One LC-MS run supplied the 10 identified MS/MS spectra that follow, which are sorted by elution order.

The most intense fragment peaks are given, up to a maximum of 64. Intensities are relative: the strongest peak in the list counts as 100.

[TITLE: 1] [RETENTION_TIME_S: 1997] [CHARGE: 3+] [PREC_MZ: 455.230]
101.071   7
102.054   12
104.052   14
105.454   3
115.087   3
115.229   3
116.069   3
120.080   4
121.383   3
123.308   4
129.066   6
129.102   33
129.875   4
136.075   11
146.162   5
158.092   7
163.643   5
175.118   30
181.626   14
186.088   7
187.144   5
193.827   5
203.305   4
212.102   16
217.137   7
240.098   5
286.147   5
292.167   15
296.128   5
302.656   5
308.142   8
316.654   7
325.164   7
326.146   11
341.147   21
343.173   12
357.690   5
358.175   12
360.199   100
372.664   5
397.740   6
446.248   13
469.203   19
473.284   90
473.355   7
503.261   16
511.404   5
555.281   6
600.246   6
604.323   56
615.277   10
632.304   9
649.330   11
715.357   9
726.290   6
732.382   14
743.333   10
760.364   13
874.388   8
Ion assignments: {"y1": 175.12, "y3": 360.20, "y4": 473.28, "y5": 604.32, "y6": 732.38, "b2": 292.17, "b4": 503.26, "b5": 632.30, "b5²⁺": 316.65, "b6": 760.36, "y1-NH3": 158.09, "y2-NH3": 286.15, "y3-NH3": 343.17, "y6-NH3": 715.36, "b5-NH3": 615.28, "b5-NH3²⁺": 308.14, "b6-NH3": 743.33, "internal GQ": 186.09, "internal PN": 212.10, "internal PNE": 341.15, "internal PNEQ": 469.20, "internal PNEQM": 600.25, "immonium Q": 101.07, "immonium E": 102.05, "immonium M": 104.05, "immonium Y": 136.08}
Top hit: KYPNEQMLGQR (prob. 0.99)
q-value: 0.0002
Residues whose order the peaks leave open: K1-Y2, P3-N4, G9-Q10

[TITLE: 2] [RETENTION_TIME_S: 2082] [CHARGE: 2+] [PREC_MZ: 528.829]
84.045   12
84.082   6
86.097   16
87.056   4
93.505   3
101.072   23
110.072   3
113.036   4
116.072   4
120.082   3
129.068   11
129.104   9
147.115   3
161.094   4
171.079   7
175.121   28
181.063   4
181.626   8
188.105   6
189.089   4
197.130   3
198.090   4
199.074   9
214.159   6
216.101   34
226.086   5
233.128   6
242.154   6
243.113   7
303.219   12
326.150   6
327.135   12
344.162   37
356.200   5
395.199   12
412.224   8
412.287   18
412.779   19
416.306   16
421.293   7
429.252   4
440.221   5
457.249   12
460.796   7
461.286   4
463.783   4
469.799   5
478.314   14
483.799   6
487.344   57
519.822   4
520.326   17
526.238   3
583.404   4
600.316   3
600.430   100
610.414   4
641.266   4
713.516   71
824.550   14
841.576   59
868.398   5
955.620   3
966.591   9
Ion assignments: {"y1": 175.12, "y2": 303.22, "y3": 416.31, "y4": 487.34, "y5": 600.43, "y6": 713.52, "y7": 841.58, "y7²⁺": 421.29, "y8": 955.62, "y8²⁺": 478.31, "b2": 216.10, "b3": 344.16, "b4": 457.25, "y5-NH3": 583.40, "y7-NH3": 824.55, "y7-NH3²⁺": 412.78, "y8-NH3²⁺": 469.80, "b2-H2O": 198.09, "b2-NH3": 199.07, "b3-H2O": 326.15, "b3-NH3": 327.14, "b4-NH3": 440.22, "a2": 188.11, "a4": 429.25, "p-NH3²⁺": 520.33, "internal QL-CO": 214.16, "internal QL": 242.15, "internal NQ": 243.11, "internal NQL": 356.20, "immonium Q-NH3": 84.05, "immonium K-NH3": 84.08, "immonium L/I": 86.10, "immonium N": 87.06, "immonium Q": 101.07}
Top hit: TNQLLAIKR (prob. 0.99)
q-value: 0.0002
Residues whose order the peaks leave open: none

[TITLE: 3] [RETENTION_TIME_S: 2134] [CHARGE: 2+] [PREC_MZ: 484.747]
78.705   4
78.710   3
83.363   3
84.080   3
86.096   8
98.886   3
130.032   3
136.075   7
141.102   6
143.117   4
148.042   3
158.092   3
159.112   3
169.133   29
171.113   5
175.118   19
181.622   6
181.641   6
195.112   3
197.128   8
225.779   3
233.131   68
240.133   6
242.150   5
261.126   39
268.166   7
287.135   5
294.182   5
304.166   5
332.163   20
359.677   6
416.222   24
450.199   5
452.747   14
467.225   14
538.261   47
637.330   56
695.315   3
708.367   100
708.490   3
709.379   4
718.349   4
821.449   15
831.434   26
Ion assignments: {"y1": 175.12, "y3": 467.23, "y4": 538.26, "y5": 637.33, "y6": 708.37, "y7": 821.45, "b2": 261.13, "b3": 332.16, "y1-NH3": 158.09, "y2-NH3": 287.14, "y3-NH3": 450.20, "b2-CH4SO": 197.13, "b3-CH4SO": 268.17, "a2": 233.13, "p-CH4SO²⁺": 452.75, "internal AV-CO": 143.12, "internal AV": 171.11, "internal AVA": 242.15, "immonium L/I": 86.10, "immonium Y": 136.08}
Top hit: M(ox)LAVAYER (prob. 0.99)
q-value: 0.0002
Residues whose order the peaks leave open: Y6-E7

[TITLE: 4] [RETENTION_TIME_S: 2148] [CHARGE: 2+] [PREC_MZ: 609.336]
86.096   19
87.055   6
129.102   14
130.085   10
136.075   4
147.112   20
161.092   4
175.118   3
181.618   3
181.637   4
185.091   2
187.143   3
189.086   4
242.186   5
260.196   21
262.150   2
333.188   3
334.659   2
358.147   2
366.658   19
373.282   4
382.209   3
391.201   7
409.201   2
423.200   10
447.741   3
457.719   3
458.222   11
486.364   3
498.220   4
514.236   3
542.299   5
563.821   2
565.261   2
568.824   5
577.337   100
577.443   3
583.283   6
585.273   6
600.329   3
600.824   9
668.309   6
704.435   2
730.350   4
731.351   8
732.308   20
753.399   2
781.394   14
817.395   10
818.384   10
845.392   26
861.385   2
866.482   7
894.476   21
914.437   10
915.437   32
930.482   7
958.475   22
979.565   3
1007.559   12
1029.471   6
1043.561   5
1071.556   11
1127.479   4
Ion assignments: {"y1": 147.11, "y2": 260.20, "y3": 373.28, "y4": 486.36, "y6": 704.44, "b4": 514.24, "b5": 585.27, "b6": 732.31, "b6²⁺": 366.66, "b7": 845.39, "b7²⁺": 423.20, "b8": 958.48, "b9": 1071.56, "y1-H2O": 129.10, "y1-NH3": 130.09, "y2-H2O": 242.19, "b6-CH4SO": 668.31, "b6-NH3²⁺": 358.15, "b7-CH4SO": 781.39, "b8-CH4SO": 894.48, "b9-CH4SO": 1007.56, "a1": 87.06, "a7": 817.40, "a8": 930.48, "a9": 1043.56, "p-CH4SO²⁺": 577.34, "p-H2O²⁺": 600.33, "p-NH3²⁺": 600.82, "immonium L/I": 86.10}
Top hit: NRNEAM(ox)LLLK (prob. 0.99)
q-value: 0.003
Residues whose order the peaks leave open: N1-E4
Probable co-eluting peptide: TSNPSFSYSAR (2+, m/z 608.78): y1 175.12, b2 189.09, y3 333.19, y5 583.28, y6 730.35, y8 914.44

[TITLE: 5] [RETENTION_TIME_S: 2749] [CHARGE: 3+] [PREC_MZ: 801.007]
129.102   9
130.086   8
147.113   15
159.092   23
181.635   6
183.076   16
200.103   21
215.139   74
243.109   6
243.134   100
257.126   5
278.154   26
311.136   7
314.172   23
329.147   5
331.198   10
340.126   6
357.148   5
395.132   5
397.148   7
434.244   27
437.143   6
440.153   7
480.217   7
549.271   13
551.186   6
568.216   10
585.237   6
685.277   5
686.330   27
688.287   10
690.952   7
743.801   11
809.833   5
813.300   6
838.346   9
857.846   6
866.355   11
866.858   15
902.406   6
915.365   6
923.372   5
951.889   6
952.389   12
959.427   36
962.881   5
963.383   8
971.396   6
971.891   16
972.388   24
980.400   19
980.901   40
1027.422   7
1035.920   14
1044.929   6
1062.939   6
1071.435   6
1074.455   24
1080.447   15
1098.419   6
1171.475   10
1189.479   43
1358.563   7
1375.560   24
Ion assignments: {"y1": 147.11, "y2": 278.15, "y4": 434.24, "y5": 549.27, "y6": 686.33, "y8": 902.41, "y9": 959.43, "y9²⁺": 480.22, "y10": 1074.46, "y11": 1189.48, "y12": 1375.56, "y12²⁺": 688.29, "y16²⁺": 866.36, "y17²⁺": 923.37, "y18²⁺": 951.89, "y19²⁺": 980.40, "b2": 243.13, "b3": 314.17, "y1-H2O": 129.10, "y1-NH3": 130.09, "y11-H2O": 1171.48, "y13-NH3²⁺": 743.80, "y16-NH3²⁺": 857.85, "y19-H2O²⁺": 971.40, "y19-NH3²⁺": 971.89, "y20-NH3²⁺": 1035.92, "y21-NH3²⁺": 1071.44, "a2": 215.14, "internal AQ": 200.10, "internal NQ": 243.11, "internal AQG": 257.13, "internal EAQ-H2O": 311.14, "internal EAQ": 329.15, "immonium W": 159.09, "y16²⁺ isotope": 866.86, "y18²⁺ isotope": 952.39, "y19-NH3²⁺ isotope": 972.39, "y19²⁺ isotope": 980.90}
Top hit: LEAQGGNGGNQWDDGTDHDGVMK (prob. 0.99)
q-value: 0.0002
Protein match: Jacalin-related lectin 5 (JAL5, Q9ZU23)
Location: 433-455
Residues whose order the peaks leave open: L1-E2, G8-Q11, T16-D17, G20-V21

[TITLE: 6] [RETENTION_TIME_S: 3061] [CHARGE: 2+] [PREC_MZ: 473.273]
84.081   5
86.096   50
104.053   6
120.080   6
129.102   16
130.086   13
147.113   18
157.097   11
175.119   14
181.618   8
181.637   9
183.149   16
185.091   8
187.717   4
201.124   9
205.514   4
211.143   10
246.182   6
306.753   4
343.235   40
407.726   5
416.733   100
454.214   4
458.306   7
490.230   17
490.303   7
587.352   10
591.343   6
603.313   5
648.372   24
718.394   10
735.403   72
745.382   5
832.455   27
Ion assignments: {"y1": 147.11, "y2": 246.18, "y3": 343.24, "y4": 490.30, "y5": 591.34, "y6": 648.37, "y7": 735.40, "y8": 832.46, "y8²⁺": 416.73, "b2": 211.14, "b6": 603.31, "y1-H2O": 129.10, "y1-NH3": 130.09, "y8-H2O²⁺": 407.73, "a2": 183.15, "internal PS-CO": 157.10, "internal PS": 185.09, "internal PSGTF": 490.23, "immonium K-NH3": 84.08, "immonium L/I": 86.10, "immonium F": 120.08}
Top hit: LPSGTFPVK (prob. 0.99)
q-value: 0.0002
Residues whose order the peaks leave open: none

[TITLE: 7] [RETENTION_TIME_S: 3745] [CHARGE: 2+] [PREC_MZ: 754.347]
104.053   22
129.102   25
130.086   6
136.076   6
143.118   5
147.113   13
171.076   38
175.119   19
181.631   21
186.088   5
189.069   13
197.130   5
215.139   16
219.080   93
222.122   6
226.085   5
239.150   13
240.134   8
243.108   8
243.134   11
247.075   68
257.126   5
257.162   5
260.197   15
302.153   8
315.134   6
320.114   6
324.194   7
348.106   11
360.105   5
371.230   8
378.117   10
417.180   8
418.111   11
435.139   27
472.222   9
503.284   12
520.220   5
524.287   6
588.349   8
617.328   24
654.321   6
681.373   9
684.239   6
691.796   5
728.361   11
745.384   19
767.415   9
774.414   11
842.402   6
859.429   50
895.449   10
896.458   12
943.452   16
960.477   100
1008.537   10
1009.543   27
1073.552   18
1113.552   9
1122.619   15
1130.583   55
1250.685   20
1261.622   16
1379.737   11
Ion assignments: {"y1": 147.11, "y2": 260.20, "y4": 503.28, "y5": 617.33, "y6": 745.38, "y7": 859.43, "y8": 960.48, "y9": 1073.55, "y10": 1130.58, "y11": 1261.62, "b2": 247.08, "b3": 378.12, "b4": 435.14, "y1-H2O": 129.10, "y1-NH3": 130.09, "y3-H2O": 371.23, "y6-NH3": 728.36, "y7-NH3": 842.40, "y8-NH3": 943.45, "y10-NH3": 1113.55, "b3-H2O": 360.11, "a2": 219.08, "internal MG": 189.07, "internal LT-H2O": 197.13, "internal LT": 215.14, "internal NQ": 243.11, "internal EL": 243.13, "internal MGL": 302.15, "immonium M": 104.05}
Top hit: DMMGLTNQNNELK (prob. 0.99)
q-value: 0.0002
Residues whose order the peaks leave open: D1-M2, N10-E11

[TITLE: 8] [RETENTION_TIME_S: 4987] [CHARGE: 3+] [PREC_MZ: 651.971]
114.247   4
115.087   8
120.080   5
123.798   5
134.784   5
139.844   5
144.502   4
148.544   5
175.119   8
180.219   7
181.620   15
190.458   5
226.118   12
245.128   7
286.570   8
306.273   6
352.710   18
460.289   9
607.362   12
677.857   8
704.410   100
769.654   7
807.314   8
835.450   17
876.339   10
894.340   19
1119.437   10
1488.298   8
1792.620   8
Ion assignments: {"y1": 175.12, "y4": 460.29, "y5": 607.36, "y6": 704.41, "y6²⁺": 352.71, "y7": 835.45, "b7": 807.31, "b8": 894.34, "b8-H2O": 876.34, "internal PQ": 226.12, "internal PF": 245.13, "immonium F": 120.08}
Top hit: SPTNYEDSPQMPFIATR (prob. 0.90)
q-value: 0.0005
Protein match: Shewanella-like protein phosphatase 1 (SLP1, Q8L774)
Location: 267-283
Residues whose order the peaks leave open: S1-D7, P9-Q10, I14-T16

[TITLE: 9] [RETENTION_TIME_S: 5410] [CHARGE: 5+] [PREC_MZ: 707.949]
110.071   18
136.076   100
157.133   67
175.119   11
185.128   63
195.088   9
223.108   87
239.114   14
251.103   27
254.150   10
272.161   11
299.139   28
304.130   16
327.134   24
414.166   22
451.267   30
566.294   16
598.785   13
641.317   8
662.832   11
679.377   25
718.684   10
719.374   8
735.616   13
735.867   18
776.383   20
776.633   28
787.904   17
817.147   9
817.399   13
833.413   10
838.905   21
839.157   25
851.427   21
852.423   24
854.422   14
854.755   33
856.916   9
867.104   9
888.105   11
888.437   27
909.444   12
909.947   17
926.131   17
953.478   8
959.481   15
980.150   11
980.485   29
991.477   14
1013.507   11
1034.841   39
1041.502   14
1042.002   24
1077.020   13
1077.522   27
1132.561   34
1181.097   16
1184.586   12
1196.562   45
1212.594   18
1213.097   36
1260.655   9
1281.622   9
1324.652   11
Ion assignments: {"y1": 175.12, "y3": 451.27, "y4": 566.29, "y5": 679.38, "y7": 851.43, "y10": 1196.56, "y10²⁺": 598.79, "y11": 1324.65, "y11²⁺": 662.83, "y12²⁺": 719.37, "y13²⁺": 787.90, "y14²⁺": 852.42, "y15²⁺": 909.44, "y17²⁺": 1041.50, "y18²⁺": 1077.02, "y21²⁺": 1212.59, "y22³⁺": 854.42, "y23³⁺": 888.11, "y25³⁺": 980.15, "b2": 185.13, "b3": 272.16, "y7-H2O": 833.41, "y10-CH4SO": 1132.56, "y11-CH4SO": 1260.66, "b3-H2O": 254.15, "a2": 157.13, "internal HG": 195.09, "internal SY-CO": 223.11, "internal TH": 239.11, "internal SY": 251.10, "internal YY-CO": 299.14, "internal YY": 327.13, "internal SYY": 414.17, "immonium H": 110.07, "immonium Y": 136.08, "y22³⁺ isotope": 854.76, "y23³⁺ isotope": 888.44, "y15²⁺ isotope": 909.95, "y25³⁺ isotope": 980.49, "y17²⁺ isotope": 1042.00, "y18²⁺ isotope": 1077.52, "y21²⁺ isotope": 1213.10}
Top hit: IASYYYITHGTIATYNEHLKPTM(ox)GDIDLYR (prob. 0.99)
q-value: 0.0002
Residues whose order the peaks leave open: I1-A2, Y6-I7, G10-I12, T14-Y15, P21-M23, G24-D25, L28-Y29

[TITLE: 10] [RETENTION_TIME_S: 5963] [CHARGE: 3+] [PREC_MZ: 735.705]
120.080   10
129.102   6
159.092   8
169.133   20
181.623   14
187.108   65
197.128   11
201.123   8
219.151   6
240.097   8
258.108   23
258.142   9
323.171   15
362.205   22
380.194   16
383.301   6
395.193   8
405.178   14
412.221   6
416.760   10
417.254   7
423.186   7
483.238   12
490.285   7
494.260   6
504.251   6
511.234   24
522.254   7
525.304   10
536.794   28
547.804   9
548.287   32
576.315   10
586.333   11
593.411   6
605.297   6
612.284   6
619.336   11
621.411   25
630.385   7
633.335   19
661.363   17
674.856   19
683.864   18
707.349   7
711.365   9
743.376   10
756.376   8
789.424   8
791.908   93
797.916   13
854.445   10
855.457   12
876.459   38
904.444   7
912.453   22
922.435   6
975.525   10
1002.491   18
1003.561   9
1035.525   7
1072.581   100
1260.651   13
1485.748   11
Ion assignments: {"y3": 362.21, "y4": 548.29, "y5": 661.36, "y6": 789.42, "y7": 876.46, "y8": 975.53, "y9": 1072.58, "y9²⁺": 536.79, "y11": 1260.65, "y13": 1485.75, "y13²⁺": 743.38, "y14²⁺": 791.91, "b4": 423.19, "b5": 522.25, "b10": 1002.49, "y1-H2O": 129.10, "y2-NH3": 258.14, "b3-H2O": 258.11, "b4-H2O": 405.18, "b5-H2O": 504.25, "b6-H2O": 605.30, "a4": 395.19, "a5": 494.26, "internal PV-CO": 169.13, "internal VS": 187.11, "internal PV": 197.13, "internal VT": 201.12, "internal PPQ": 323.17, "internal PPQG": 380.19, "internal PVSQ": 412.22, "internal PPQGM": 511.23, "internal PVSQI": 525.30, "immonium F": 120.08, "immonium W": 159.09}
Top hit: SSTFVTPPQGMPVSQIWSQK (prob. 0.99)
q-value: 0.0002
Residues whose order the peaks leave open: S1-F4, P8-Q9, S18-K20

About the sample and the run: The origin of the sample is Arabidopsis thaliana. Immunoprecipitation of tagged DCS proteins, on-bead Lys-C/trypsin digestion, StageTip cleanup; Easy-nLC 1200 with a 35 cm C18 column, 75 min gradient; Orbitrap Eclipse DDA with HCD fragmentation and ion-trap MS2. Experimental condition: genotype: DCS3 overexpression (HA tag); treatment: immunoprecipitation bait DCS3 (HA tag). Protein cleavage by trypsin. Fragmentation technique: HCD.